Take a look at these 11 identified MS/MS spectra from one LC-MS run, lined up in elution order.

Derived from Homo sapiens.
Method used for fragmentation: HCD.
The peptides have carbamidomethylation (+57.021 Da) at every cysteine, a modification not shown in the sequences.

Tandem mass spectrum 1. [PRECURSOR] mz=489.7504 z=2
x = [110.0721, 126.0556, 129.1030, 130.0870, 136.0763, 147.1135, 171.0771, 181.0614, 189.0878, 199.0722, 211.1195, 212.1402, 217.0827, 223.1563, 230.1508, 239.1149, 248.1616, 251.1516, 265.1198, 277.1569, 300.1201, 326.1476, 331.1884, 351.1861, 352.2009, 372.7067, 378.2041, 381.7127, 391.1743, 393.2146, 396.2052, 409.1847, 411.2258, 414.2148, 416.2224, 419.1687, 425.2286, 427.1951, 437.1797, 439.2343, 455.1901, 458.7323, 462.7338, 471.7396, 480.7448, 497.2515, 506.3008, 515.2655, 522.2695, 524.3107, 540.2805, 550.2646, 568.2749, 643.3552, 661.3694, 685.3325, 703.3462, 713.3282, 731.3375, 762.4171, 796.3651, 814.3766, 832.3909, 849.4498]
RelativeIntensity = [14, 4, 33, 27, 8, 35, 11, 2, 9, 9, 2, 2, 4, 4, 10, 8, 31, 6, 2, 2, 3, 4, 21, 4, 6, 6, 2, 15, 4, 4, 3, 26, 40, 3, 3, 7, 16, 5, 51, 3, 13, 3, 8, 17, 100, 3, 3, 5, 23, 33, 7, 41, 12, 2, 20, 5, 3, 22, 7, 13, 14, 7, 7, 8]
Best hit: ESTHIYTK
Certainty: 0.99
Molecular formula: C43H67N11O15; Explained intensity: 83%; Source protein: Sulfite oxidase, mitochondrial (SUOX, P51687); Order not fixed by the main ion series: none
Fragment matches:
m/z 147.1135: y1
m/z 248.1616: y2
m/z 411.2258: y3
m/z 524.3107: y4
m/z 661.3694: y5
m/z 331.1884: y5(2+)
m/z 762.4171: y6
m/z 381.7127: y6(2+)
m/z 849.4498: y7
m/z 425.2286: y7(2+)
m/z 217.0827: b2
m/z 455.1901: b4
m/z 568.2749: b5
m/z 731.3375: b6
m/z 832.3909: b7
m/z 129.1030: y1-H2O
m/z 130.0870: y1-NH3
m/z 230.1508: y2-H2O
m/z 393.2146: y3-H2O
m/z 506.3008: y4-H2O
m/z 643.3552: y5-H2O
m/z 372.7067: y6-H2O(2+)
m/z 416.2224: y7-H2O(2+)
m/z 199.0722: b2-H2O
m/z 300.1201: b3-H2O
m/z 437.1797: b4-H2O
m/z 550.2646: b5-H2O
m/z 713.3282: b6-H2O
m/z 814.3766: b7-H2O
m/z 189.0878: a2
m/z 427.1951: a4
m/z 540.2805: a5
m/z 703.3462: a6
m/z 480.7448: prec-H2O(2+)
m/z 211.1195: int. TH-CO
m/z 223.1563: int. HI-CO
m/z 239.1149: int. TH
m/z 251.1516: int. HI
m/z 265.1198: int. YT
m/z 277.1569: int. IY
m/z 326.1476: int. STH
m/z 352.2009: int. THI
m/z 378.2041: int. IYT
m/z 414.2148: int. HIY
m/z 439.2343: int. STHI
m/z 515.2655: int. THIY
m/z 110.0721: immonium H
m/z 136.0763: immonium Y

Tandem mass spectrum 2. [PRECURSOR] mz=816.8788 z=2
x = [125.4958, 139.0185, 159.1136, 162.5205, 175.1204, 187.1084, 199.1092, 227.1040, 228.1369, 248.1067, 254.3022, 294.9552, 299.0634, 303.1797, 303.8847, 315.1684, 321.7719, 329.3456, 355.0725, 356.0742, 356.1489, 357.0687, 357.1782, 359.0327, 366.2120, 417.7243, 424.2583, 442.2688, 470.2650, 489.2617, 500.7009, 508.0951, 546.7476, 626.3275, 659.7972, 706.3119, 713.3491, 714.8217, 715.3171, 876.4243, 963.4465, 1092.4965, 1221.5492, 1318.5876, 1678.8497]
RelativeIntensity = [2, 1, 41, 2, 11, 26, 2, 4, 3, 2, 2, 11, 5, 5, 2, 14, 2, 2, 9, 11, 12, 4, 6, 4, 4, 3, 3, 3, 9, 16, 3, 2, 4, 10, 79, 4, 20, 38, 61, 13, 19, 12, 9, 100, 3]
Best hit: SVQPEESYSHWQR
Certainty: 0.99
Molecular formula: C71H101N21O24; Explained intensity: 83%; Source protein: Sulfite oxidase, mitochondrial (SUOX, P51687); Order not fixed by the main ion series: S1-V2
Fragment matches:
m/z 175.1204: y1
m/z 303.1797: y2
m/z 489.2617: y3
m/z 626.3275: y4
m/z 713.3491: y5
m/z 876.4243: y6
m/z 963.4465: y7
m/z 1092.4965: y8
m/z 546.7476: y8(2+)
m/z 1221.5492: y9
m/z 1318.5876: y10
m/z 659.7972: y10(2+)
m/z 187.1084: b2
m/z 315.1684: b3
m/z 714.8217: y11-H2O(2+)
m/z 715.3171: y11-NH3(2+)
m/z 159.1136: a2
m/z 199.1092: int. PE-CO
m/z 227.1040: int. PE
m/z 228.1369: int. VQ
m/z 356.1489: int. PEE

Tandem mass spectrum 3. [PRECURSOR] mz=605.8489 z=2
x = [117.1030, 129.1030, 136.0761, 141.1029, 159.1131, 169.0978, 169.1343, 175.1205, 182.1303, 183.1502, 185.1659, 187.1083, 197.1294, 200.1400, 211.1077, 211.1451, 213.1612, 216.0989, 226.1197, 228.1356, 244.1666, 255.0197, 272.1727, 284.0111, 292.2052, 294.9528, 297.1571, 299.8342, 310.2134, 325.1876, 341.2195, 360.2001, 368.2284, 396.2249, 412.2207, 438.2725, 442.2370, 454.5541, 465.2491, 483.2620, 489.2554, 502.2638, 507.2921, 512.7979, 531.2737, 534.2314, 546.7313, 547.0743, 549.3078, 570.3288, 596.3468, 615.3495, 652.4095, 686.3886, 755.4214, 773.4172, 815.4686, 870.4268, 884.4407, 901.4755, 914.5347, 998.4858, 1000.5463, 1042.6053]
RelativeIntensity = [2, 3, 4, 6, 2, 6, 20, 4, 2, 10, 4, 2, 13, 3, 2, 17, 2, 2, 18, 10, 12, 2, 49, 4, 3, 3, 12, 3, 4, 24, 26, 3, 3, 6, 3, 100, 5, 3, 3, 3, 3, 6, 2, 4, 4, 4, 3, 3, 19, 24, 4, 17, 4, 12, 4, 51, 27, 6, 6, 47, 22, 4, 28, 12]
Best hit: LPVQSAITEPR
Certainty: 0.99
Molecular formula: C53H91N15O17; Explained intensity: 64%; Source protein: Sulfite oxidase, mitochondrial (SUOX, P51687); Order not fixed by the main ion series: T8-E9
Fragment matches:
m/z 175.1205: y1
m/z 272.1727: y2
m/z 502.2638: y4
m/z 615.3495: y5
m/z 686.3886: y6
m/z 773.4172: y7
m/z 901.4755: y8
m/z 1000.5463: y9
m/z 549.3078: y10(2+)
m/z 211.1451: b2
m/z 310.2134: b3
m/z 438.2725: b4
m/z 596.3468: b6
m/z 442.2370: y8-H2O(2+)
m/z 292.2052: b3-H2O
m/z 507.2921: b5-H2O
m/z 183.1502: a2
m/z 169.1343: int. PV-CO
m/z 197.1294: int. PV
m/z 200.1400: int. VQ-CO
m/z 216.0989: int. QS
m/z 228.1356: int. VQ
m/z 325.1876: int. PVQ
m/z 412.2207: int. PVQS
m/z 483.2620: int. PVQSA

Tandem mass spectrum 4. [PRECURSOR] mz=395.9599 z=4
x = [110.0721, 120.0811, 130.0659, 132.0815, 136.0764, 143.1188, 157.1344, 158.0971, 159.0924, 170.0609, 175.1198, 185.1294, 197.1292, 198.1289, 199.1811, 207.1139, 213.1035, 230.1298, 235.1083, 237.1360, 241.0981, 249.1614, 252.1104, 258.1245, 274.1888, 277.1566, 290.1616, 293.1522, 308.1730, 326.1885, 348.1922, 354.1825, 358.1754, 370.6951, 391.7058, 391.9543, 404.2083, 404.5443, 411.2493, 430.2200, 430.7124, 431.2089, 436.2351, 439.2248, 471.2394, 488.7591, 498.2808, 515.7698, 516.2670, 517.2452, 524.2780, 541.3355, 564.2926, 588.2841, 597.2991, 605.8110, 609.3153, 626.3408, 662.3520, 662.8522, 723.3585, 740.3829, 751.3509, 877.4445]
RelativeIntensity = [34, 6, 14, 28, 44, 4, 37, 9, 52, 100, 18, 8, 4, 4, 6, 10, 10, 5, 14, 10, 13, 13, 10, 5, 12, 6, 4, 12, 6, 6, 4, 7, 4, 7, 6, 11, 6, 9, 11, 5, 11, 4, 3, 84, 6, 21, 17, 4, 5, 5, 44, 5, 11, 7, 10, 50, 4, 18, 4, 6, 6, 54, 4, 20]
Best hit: WALYAVHNQSHVR
Certainty: 0.99
Molecular formula: C72H105N23O18; Explained intensity: 74%; Source protein: Sulfite oxidase, mitochondrial (SUOX, P51687); Order not fixed by the main ion series: W1-A2
Fragment matches:
m/z 175.1198: y1
m/z 274.1888: y2
m/z 411.2493: y3
m/z 498.2808: y4
m/z 626.3408: y5
m/z 740.3829: y6
m/z 370.6951: y6(2+)
m/z 877.4445: y7
m/z 439.2248: y7(2+)
m/z 293.1522: y7(3+)
m/z 488.7591: y8(2+)
m/z 524.2780: y9(2+)
m/z 605.8110: y10(2+)
m/z 404.2083: y10(3+)
m/z 662.3520: y11(2+)
m/z 258.1245: b2
m/z 609.3153: y5-NH3
m/z 723.3585: y6-NH3
m/z 430.2200: y7-H2O(2+)
m/z 430.7124: y7-NH3(2+)
m/z 515.7698: y9-NH3(2+)
m/z 597.2991: y10-NH3(2+)
m/z 516.2670: b4-H2O
m/z 230.1298: a2
m/z 391.7058: prec-NH3(4+)
m/z 157.1344: int. AL-CO
m/z 185.1294: int. AL
m/z 207.1139: int. YA-CO
m/z 235.1083: int. YA
m/z 237.1360: int. VH
m/z 249.1614: int. LY-CO
m/z 252.1104: int. HN
m/z 277.1566: int. LY
m/z 308.1730: int. AVH
m/z 348.1922: int. ALY
m/z 471.2394: int. YAVH
m/z 110.0721: immonium H
m/z 136.0764: immonium Y
m/z 159.0924: immonium W
m/z 391.9543: prec-NH3(4+)+i
m/z 404.5443: y10(3+)+i
m/z 662.8522: y11(2+)+i

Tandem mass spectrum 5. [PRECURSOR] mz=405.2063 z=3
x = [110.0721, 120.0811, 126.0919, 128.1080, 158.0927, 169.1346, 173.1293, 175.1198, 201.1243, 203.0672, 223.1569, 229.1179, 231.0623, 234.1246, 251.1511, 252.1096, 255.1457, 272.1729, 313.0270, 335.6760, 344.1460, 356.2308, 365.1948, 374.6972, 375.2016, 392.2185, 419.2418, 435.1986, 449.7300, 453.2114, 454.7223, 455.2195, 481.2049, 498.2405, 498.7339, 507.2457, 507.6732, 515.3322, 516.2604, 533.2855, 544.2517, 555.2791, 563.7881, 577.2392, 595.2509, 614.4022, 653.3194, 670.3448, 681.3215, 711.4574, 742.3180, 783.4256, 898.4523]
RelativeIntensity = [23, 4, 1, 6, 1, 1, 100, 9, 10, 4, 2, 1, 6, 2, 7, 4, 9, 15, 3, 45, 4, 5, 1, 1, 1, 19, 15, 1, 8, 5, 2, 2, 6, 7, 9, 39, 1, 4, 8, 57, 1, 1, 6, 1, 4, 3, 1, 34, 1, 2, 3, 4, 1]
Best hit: SLDDLHNFPR
Certainty: 0.99
Molecular formula: C53H80N16O17; Explained intensity: 90%; Source protein: Sulfite oxidase, mitochondrial (SUOX, P51687); Order not fixed by the main ion series: none
Fragment matches:
m/z 175.1198: y1
m/z 272.1729: y2
m/z 419.2418: y3
m/z 533.2855: y4
m/z 670.3448: y5
m/z 335.6760: y5(2+)
m/z 783.4256: y6
m/z 392.2185: y6(2+)
m/z 898.4523: y7
m/z 449.7300: y7(2+)
m/z 507.2457: y8(2+)
m/z 563.7881: y9(2+)
m/z 201.1243: b2
m/z 681.3215: b6
m/z 158.0927: y1-NH3
m/z 255.1457: y2-NH3
m/z 516.2604: y4-NH3
m/z 653.3194: y5-NH3
m/z 498.2405: y8-H2O(2+)
m/z 498.7339: y8-NH3(2+)
m/z 555.2791: y9-NH3(2+)
m/z 173.1293: a2
m/z 203.0672: int. DD-CO
m/z 223.1569: int. LH-CO
m/z 229.1179: int. LD
m/z 231.0623: int. DD
m/z 251.1511: int. LH
m/z 252.1096: int. HN
m/z 344.1460: int. LDD
m/z 365.1948: int. LHN
m/z 481.2049: int. DDLH
m/z 110.0721: immonium H
m/z 120.0811: immonium F

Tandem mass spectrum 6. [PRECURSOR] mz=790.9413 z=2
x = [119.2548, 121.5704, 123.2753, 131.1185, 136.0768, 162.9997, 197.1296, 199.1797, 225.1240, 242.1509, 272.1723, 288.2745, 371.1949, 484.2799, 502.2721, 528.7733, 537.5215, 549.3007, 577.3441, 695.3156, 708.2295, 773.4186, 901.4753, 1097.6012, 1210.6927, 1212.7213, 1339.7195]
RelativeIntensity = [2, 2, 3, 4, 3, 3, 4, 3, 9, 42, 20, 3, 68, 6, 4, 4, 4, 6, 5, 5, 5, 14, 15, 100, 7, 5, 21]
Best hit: IQELPVQSAITEPR
Certainty: 0.90
Molecular formula: C69H117N19O23; Explained intensity: 85%; Source protein: Sulfite oxidase, mitochondrial (SUOX, P51687); Order not fixed by the main ion series: I1-Q2, P5-V6, S8-E12, P13-R14
Fragment matches:
m/z 272.1723: y2
m/z 773.4186: y7
m/z 901.4753: y8
m/z 1097.6012: y10
m/z 549.3007: y10(2+)
m/z 1210.6927: y11
m/z 1339.7195: y12
m/z 242.1509: b2
m/z 371.1949: b3
m/z 484.2799: b4
m/z 225.1240: b2-NH3
m/z 197.1296: int. PV

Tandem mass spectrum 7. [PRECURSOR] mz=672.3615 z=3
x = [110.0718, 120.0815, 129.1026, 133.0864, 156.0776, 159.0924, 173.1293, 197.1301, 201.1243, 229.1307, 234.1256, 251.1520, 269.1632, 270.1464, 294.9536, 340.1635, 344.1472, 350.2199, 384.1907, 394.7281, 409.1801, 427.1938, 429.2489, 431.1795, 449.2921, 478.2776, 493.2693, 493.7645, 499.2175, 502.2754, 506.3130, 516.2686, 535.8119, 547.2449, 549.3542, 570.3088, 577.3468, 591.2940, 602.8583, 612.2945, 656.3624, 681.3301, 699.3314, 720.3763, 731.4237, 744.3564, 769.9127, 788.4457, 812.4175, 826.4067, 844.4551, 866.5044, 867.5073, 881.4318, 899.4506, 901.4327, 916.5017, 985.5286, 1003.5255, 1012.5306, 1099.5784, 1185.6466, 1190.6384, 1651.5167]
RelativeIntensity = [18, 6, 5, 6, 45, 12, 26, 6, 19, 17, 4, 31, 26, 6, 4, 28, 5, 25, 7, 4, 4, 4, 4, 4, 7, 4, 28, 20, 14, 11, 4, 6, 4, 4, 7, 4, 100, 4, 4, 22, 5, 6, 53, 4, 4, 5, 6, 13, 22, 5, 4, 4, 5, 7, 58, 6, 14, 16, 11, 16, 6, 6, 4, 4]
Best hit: LHVVGAPGGQSLSLSLDDLH
Certainty: 0.99
Molecular formula: C88H143N25O29; Explained intensity: 81%; Source protein: Sulfite oxidase, mitochondrial (SUOX, P51687); Order not fixed by the main ion series: L1-H2, P7-G8
Fragment matches:
m/z 156.0776: y1
m/z 269.1632: y2
m/z 384.1907: y3
m/z 499.2175: y4
m/z 612.2945: y5
m/z 699.3314: y6
m/z 812.4175: y7
m/z 899.4506: y8
m/z 1012.5306: y9
m/z 1099.5784: y10
m/z 251.1520: b2
m/z 350.2199: b3
m/z 449.2921: b4
m/z 506.3130: b5
m/z 577.3468: b6
m/z 731.4237: b8
m/z 788.4457: b9
m/z 394.7281: b9(2+)
m/z 916.5017: b10
m/z 1003.5255: b11
m/z 502.2754: b11(2+)
m/z 681.3301: y6-H2O
m/z 881.4318: y8-H2O
m/z 985.5286: b11-H2O
m/z 493.2693: b11-H2O(2+)
m/z 493.7645: b11-NH3(2+)
m/z 1185.6466: b13-H2O
m/z 549.3542: a6
m/z 173.1293: int. SL-CO
m/z 201.1243: int. SL
m/z 340.1635: int. PGGQ
m/z 344.1472: int. LDD
m/z 427.1938: int. PGGQS
m/z 431.1795: int. SLDD
m/z 110.0718: immonium H

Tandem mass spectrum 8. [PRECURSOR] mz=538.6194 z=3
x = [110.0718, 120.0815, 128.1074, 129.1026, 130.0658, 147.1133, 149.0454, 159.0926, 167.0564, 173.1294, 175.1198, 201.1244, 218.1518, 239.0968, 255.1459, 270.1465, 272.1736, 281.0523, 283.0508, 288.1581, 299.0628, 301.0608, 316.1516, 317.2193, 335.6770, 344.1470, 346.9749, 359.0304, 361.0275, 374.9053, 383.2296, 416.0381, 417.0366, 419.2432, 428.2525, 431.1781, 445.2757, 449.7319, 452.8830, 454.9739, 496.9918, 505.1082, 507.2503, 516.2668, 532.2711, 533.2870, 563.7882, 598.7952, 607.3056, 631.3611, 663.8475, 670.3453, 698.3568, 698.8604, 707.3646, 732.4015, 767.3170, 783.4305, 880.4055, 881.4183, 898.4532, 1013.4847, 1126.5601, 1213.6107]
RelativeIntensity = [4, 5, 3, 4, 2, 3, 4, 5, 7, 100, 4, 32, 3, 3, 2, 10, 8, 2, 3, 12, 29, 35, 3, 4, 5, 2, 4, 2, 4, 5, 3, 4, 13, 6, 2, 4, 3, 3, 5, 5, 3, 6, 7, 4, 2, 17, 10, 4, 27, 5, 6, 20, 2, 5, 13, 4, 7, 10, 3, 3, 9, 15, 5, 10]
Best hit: SLSLSLDDLHNFPR
Certainty: 0.99
Molecular formula: C71H112N20O23; Explained intensity: 65%; Source protein: Sulfite oxidase, mitochondrial (SUOX, P51687); Order not fixed by the main ion series: S1-L2
Fragment matches:
m/z 175.1198: y1
m/z 272.1736: y2
m/z 419.2432: y3
m/z 533.2870: y4
m/z 670.3453: y5
m/z 335.6770: y5(2+)
m/z 783.4305: y6
m/z 898.4532: y7
m/z 449.7319: y7(2+)
m/z 1013.4847: y8
m/z 507.2503: y8(2+)
m/z 1126.5601: y9
m/z 563.7882: y9(2+)
m/z 1213.6107: y10
m/z 607.3056: y10(2+)
m/z 663.8475: y11(2+)
m/z 707.3646: y12(2+)
m/z 201.1244: b2
m/z 288.1581: b3
m/z 255.1459: y2-NH3
m/z 598.7952: y10-NH3(2+)
m/z 698.3568: y12-H2O(2+)
m/z 270.1465: b3-H2O
m/z 383.2296: b4-H2O
m/z 173.1294: a2
m/z 316.1516: int. SLD
m/z 344.1470: int. LDD
m/z 431.1781: int. SLDD
m/z 110.0718: immonium H
m/z 120.0815: immonium F

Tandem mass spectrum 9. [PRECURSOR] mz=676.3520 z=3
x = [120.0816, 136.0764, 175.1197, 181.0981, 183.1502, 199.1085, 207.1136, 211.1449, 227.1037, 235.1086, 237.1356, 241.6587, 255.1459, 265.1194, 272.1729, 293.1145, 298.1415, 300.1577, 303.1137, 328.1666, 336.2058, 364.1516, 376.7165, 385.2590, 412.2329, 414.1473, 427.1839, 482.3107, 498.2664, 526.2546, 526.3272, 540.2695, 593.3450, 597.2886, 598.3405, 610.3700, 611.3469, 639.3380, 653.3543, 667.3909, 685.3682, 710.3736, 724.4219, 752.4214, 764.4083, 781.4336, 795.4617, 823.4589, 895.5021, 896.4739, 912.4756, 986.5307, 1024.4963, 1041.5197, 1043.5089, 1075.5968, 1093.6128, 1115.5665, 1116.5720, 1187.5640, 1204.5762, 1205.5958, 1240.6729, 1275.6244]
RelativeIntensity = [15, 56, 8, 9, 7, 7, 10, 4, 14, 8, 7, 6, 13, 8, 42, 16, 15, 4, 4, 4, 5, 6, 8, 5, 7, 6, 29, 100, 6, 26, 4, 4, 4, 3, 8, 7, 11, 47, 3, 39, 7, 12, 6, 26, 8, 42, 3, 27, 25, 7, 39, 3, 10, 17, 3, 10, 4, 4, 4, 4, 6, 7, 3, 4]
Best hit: PEAEVLLAYEMNGQPLPR
Certainty: 0.99
Molecular formula: C90H143N23O28S; Explained intensity: 80%; Source protein: Sulfite oxidase, mitochondrial (SUOX, P51687); Order not fixed by the main ion series: P1-E2
Fragment matches:
m/z 175.1197: y1
m/z 272.1729: y2
m/z 385.2590: y3
m/z 482.3107: y4
m/z 241.6587: y4(2+)
m/z 610.3700: y5
m/z 667.3909: y6
m/z 781.4336: y7
m/z 912.4756: y8
m/z 1041.5197: y9
m/z 1204.5762: y10
m/z 1275.6244: y11
m/z 227.1037: b2
m/z 298.1415: b3
m/z 427.1839: b4
m/z 526.2546: b5
m/z 639.3380: b6
m/z 752.4214: b7
m/z 823.4589: b8
m/z 986.5307: b9
m/z 1115.5665: b10
m/z 255.1459: y2-NH3
m/z 593.3450: y5-NH3
m/z 764.4083: y7-NH3
m/z 1024.4963: y9-NH3
m/z 1187.5640: y10-NH3
m/z 199.1085: a2
m/z 611.3469: a6
m/z 724.4219: a7
m/z 795.4617: a8
m/z 183.1502: int. PL-CO
m/z 207.1136: int. AY-CO
m/z 211.1449: int. PL
m/z 235.1086: int. AY
m/z 265.1194: int. YE-CO
m/z 293.1145: int. YE
m/z 300.1577: int. AEV
m/z 303.1137: int. MNG
m/z 364.1516: int. AYE
m/z 136.0764: immonium Y
m/z 1116.5720: b10+i

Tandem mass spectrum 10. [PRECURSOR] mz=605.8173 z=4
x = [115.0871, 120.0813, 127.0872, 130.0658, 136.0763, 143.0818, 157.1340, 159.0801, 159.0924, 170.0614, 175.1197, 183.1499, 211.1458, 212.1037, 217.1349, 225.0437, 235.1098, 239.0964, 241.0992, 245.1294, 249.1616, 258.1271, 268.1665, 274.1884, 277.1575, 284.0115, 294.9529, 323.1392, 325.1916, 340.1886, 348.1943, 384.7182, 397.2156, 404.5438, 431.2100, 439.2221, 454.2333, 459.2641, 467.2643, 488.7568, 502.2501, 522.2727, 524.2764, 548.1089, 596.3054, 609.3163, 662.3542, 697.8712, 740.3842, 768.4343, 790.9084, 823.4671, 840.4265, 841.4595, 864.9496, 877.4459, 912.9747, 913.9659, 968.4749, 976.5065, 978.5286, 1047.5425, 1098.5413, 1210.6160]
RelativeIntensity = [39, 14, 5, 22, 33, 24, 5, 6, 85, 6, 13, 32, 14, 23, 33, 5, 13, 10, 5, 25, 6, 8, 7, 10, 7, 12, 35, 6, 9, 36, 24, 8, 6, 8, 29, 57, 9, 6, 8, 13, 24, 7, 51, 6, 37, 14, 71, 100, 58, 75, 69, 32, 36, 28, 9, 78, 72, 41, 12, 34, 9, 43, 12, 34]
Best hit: AAGGPLEPFWALYAVHNQSHVR
Certainty: 0.99
Molecular formula: C112H162N32O29; Explained intensity: 75%; Source protein: Sulfite oxidase, mitochondrial (SUOX, P51687); Order not fixed by the main ion series: G3-L6, P8-F9, N17-H20
Fragment matches:
m/z 175.1197: y1
m/z 274.1884: y2
m/z 740.3842: y6
m/z 877.4459: y7
m/z 439.2221: y7(2+)
m/z 976.5065: y8
m/z 488.7568: y8(2+)
m/z 1047.5425: y9
m/z 524.2764: y9(2+)
m/z 662.3542: y11(2+)
m/z 697.8712: y12(2+)
m/z 790.9084: y13(2+)
m/z 912.9747: y15(2+)
m/z 143.0818: b2
m/z 467.2643: b6
m/z 596.3054: b7
m/z 840.4265: b9
m/z 1210.6160: b12
m/z 609.3163: y5-NH3
m/z 968.4749: y16-H2O(2+)
m/z 115.0871: a2
m/z 183.1499: int. PL-CO
m/z 211.1458: int. PL
m/z 212.1037: int. GGP
m/z 217.1349: int. PF-CO
m/z 235.1098: int. YA
m/z 245.1294: int. PF
m/z 249.1616: int. LY-CO
m/z 268.1665: int. GPL
m/z 277.1575: int. LY
m/z 340.1886: int. PLE
m/z 348.1943: int. ALY
m/z 431.2100: int. PFW
m/z 120.0813: immonium F
m/z 136.0763: immonium Y
m/z 159.0924: immonium W

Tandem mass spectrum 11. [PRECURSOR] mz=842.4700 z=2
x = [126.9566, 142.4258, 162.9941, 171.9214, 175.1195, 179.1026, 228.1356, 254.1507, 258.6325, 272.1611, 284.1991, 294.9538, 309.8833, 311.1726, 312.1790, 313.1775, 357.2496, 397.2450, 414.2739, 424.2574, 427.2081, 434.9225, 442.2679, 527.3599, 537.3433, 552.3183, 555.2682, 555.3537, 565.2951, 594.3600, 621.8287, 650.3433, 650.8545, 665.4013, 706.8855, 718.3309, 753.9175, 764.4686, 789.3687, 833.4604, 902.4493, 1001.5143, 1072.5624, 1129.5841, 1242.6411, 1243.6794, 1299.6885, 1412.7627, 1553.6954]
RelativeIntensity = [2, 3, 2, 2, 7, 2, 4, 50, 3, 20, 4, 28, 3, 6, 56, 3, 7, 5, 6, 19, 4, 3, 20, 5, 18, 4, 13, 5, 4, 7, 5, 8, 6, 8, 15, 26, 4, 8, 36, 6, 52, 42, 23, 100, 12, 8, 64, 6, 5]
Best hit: GTLLGLGAVLAYQDHR
Certainty: 0.99
Molecular formula: C75H122N22O22; Explained intensity: 87%; Source protein: Sulfite oxidase, mitochondrial (SUOX, P51687); Order not fixed by the main ion series: G1-L3
Fragment matches:
m/z 175.1195: y1
m/z 312.1790: y2
m/z 427.2081: y3
m/z 555.2682: y4
m/z 718.3309: y5
m/z 789.3687: y6
m/z 902.4493: y7
m/z 1001.5143: y8
m/z 1072.5624: y9
m/z 1129.5841: y10
m/z 565.2951: y10(2+)
m/z 1242.6411: y11
m/z 621.8287: y11(2+)
m/z 1299.6885: y12
m/z 650.3433: y12(2+)
m/z 1412.7627: y13
m/z 706.8855: y13(2+)
m/z 272.1611: b3
m/z 442.2679: b5
m/z 555.3537: b6
m/z 254.1507: b3-H2O
m/z 424.2574: b5-H2O
m/z 537.3433: b6-H2O
m/z 594.3600: b7-H2O
m/z 665.4013: b8-H2O
m/z 764.4686: b9-H2O
m/z 414.2739: a5
m/z 527.3599: a6
m/z 833.4604: prec-H2O(2+)
m/z 228.1356: int. GLG
m/z 284.1991: int. LLG